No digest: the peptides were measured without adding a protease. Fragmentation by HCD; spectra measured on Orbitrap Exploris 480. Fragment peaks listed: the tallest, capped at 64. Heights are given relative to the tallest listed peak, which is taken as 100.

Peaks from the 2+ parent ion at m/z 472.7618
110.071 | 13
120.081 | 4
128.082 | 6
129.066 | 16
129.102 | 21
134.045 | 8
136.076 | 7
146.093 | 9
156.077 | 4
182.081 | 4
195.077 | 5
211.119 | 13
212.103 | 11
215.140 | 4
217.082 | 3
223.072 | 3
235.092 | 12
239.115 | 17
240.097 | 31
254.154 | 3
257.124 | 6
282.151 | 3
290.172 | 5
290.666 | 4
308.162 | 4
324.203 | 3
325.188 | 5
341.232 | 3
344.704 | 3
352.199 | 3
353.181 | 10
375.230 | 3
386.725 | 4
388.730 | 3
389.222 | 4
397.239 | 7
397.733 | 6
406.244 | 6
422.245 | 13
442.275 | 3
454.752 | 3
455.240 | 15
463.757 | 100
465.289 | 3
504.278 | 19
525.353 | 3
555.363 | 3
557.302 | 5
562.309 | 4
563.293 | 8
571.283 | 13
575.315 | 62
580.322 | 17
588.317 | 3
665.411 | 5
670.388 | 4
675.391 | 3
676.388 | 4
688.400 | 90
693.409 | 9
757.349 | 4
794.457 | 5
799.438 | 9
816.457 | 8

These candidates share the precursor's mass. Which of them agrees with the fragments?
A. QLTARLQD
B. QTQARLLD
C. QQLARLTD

C, that is, QQLARLTD. For the b and y ions, the match counts are 3 for A, 3 for B and 9 for C.

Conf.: 99%
Labelled peaks:
* 463.757 = precursor-H2O++
* 688.400 = y6+
* 575.315 = y5+
* 240.097 = b2-NH3+
* 504.278 = y4+
* 580.322 = b5-NH3+
* 239.115 = b2-H2O+
* 235.092 = y2+
* 353.181 = b3-NH3+
* 693.409 = b6-NH3+
* 799.438 = y7-NH3+
* 134.045 = y1+
* 816.457 = y7+
* 397.239 = b7-H2O++
* 257.124 = b2+
* 406.244 = b7++
* 397.733 = b7-NH3++
* 794.457 = b7-NH3+
* 557.302 = y5-H2O+
* 290.172 = b5-H2O++
* 215.140 = int. LT
* 670.388 = y6-H2O+
* 290.666 = b5-NH3++
* 442.275 = int. ARLT
* 341.232 = int. LAR
* 352.199 = b3-H2O+
* 217.082 = y2-H2O+
* 344.704 = y6++